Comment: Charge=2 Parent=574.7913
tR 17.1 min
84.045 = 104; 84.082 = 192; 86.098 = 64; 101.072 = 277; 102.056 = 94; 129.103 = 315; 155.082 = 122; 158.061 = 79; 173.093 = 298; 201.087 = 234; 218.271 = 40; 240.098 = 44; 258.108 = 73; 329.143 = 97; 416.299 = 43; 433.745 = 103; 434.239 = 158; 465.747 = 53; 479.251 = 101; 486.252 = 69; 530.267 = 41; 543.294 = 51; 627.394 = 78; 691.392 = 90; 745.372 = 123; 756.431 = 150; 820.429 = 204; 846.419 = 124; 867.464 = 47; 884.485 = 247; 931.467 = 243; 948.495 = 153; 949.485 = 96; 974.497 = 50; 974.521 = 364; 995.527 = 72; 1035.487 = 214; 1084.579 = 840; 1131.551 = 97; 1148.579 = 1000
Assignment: AEQEQM(+15.99)RKI, probability 0.65; alternatively AEQEM(+15.99)QRIK, probability 0.35
The evidence is split between these peptides.
Precursor neutral mass: 1147.568 Da
Fragment assignments, taking the likeliest candidate: {"Imm-E-18": 84.045, "Imm-K-17": 84.082, "Imm-L/I": 86.098, "Imm-Q": 101.072, "Imm-E": 102.056, "a2": 173.093, "b2": 201.087, "b3": 329.143, "y3": 416.299, "y7-18^2": 465.747, "y8-18^2": 530.267, "y5-64": 627.394, "y5": 691.392, "y6": 820.429, "y7-17": 931.467, "y7": 948.495, "precursor": 1148.579}

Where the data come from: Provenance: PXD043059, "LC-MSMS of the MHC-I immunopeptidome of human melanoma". The sample originates from Homo sapiens. Sample preparation did not include digestion with a protease. For these measurements the instrument was orbitrap.